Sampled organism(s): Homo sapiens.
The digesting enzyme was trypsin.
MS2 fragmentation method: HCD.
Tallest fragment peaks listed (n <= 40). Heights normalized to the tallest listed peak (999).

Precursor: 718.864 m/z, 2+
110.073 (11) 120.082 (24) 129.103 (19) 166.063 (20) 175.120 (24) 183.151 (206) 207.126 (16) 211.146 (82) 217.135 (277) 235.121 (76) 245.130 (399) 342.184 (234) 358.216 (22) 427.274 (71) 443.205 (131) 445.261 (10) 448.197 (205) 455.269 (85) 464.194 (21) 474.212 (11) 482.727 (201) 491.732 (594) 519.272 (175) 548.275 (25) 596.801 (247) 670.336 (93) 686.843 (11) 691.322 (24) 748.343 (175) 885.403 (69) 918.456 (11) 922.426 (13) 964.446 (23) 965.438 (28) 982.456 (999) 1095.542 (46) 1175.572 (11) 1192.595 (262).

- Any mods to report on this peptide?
  None.

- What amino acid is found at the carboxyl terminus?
  The residue is arginine (R).

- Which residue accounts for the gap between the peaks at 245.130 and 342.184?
  The difference is 97.054, which corresponds to proline (P), residue mass 97.053.

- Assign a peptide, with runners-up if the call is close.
  PFPIPHGGDGTWR (0.99)

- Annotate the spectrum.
  175.120 y1
519.272 y4
691.322 y6
748.343 y7
885.403 y8
443.205 y8^2
982.456 y9
491.732 y9^2
1095.542 y10
548.275 y10^2
1192.595 y11
596.801 y11^2
670.336 y12^2
245.130 b2
342.184 b3
455.269 b4
918.456 b9
964.446 y9-18
965.438 y9-17
482.727 y9-18^2
1175.572 y11-17
217.135 a2
427.274 a4
183.151 int(PI-28)
207.126 int(PH-28)
211.146 int(PI)
235.121 int(PH)
358.216 int(FPI)
445.261 int(PIPH)
464.194 int(PHGGD)
110.073 immonium H
120.082 immonium F

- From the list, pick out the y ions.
  y1, y4, y6, y7, y8, y9, y10, y11 and y12.

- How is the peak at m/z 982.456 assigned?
  The ion at m/z 982.456 is y9, corresponding to the last 9 residues (PHGGDGTWR), charge 1+.